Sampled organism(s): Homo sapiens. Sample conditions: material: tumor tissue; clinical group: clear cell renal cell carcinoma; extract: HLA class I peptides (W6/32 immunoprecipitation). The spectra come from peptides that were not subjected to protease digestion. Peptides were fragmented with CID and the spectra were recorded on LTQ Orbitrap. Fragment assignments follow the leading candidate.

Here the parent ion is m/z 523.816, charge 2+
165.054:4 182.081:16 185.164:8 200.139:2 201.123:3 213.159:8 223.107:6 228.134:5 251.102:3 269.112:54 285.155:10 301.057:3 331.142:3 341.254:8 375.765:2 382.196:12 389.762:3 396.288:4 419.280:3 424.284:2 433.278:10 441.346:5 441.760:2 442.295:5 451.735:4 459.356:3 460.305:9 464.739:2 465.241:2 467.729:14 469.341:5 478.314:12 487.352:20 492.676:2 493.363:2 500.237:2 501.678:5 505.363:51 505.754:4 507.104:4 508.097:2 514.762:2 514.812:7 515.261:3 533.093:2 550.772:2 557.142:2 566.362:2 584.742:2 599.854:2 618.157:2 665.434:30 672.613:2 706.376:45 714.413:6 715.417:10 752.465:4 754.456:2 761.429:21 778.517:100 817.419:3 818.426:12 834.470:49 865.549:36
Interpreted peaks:
y_1	182.081
y_2	269.112
y_3	382.196
y_6	706.376
y_7	834.470
b_2	213.159
b_3	341.254
b_6	665.434
b_7	778.517
b_7²⁺	389.762
b_8	865.549
b_8²⁺	433.278
y_2-H2O	251.102
a_2	185.164
p-H2O²⁺	514.812
NI-CO internal	200.139
IS internal	201.123
NI internal	228.134
Best match: VLKPNIISY
Chance of being right: 99%
PTMs: none; Calculated monoisotopic mass: 1045.6172 Da; Matched intensity: 60%; Cleavages seen: 5 of 8; Protein match: Switch-associated protein 70 (SWAP70, Q9UH65); Protein positions: 233-241; Protein's organism: Homo sapiens; Observed mass: 1045.617 Da